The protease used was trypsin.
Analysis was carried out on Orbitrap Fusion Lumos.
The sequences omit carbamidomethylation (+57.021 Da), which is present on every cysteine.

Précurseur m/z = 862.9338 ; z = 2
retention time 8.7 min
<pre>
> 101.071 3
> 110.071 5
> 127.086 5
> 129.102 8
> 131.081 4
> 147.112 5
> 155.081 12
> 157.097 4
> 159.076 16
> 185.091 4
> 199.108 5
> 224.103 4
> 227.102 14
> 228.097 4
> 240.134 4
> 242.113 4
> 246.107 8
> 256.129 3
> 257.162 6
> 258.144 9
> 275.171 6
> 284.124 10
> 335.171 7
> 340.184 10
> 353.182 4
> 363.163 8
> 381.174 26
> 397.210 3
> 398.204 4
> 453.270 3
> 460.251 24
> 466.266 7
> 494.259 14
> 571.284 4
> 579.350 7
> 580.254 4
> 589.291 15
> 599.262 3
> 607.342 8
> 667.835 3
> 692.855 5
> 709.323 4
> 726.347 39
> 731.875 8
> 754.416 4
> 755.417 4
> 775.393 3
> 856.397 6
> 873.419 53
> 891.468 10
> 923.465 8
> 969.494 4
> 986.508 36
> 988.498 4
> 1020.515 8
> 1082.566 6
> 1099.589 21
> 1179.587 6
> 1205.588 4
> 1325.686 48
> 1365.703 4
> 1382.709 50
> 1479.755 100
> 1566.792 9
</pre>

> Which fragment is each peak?
- 1479.755: y13+
- 873.419: y7+
- 1382.709: y12+
- 1325.686: y11+
- 726.347: y6+
- 986.508: y8+
- 381.174: internal-PGPE
- 460.251: y4+
- 1099.589: y9+
- 159.076: b2+
- 589.291: y5+
- 494.259: internal-PGPEL
- 227.102: internal-PE
- 155.081: internal-PG
- 340.184: internal-PEL
- 284.124: internal-GPE
- 258.144: y2-NH3+
- 1566.792: y14+
- 246.107: b3+
- 129.102: y1-H2O+
- 607.342: internal-PGPELL
- 731.875: y13-NH3++
- 856.397: y7-NH3+
- 275.171: y2+
- 257.162: y2-H2O+
- 1082.566: y9-NH3+
- 110.071: immonium H
- 127.086: internal-PG-CO
- 199.108: internal-PE-CO
- 147.112: y1+
- 709.323: y6-NH3+
- 242.113: internal-GSP
- 224.103: internal-GSP-H2O
- 571.284: y5-H2O+
- 131.081: a2+
- 185.091: internal-SP
- 228.097: b3-H2O+
- 157.097: internal-SP-CO
- 397.210: internal-GPEL
- 775.393: y14-NH3++
- 101.071: immonium Q
- 453.270: internal-PELL

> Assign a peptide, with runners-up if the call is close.
TGSPGPELLFHEGQQK - very strong, 99%

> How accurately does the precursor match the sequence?
Expected m/z 862.9338; deviation +0.1 ppm.

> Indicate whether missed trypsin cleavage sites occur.
The peptide contains none.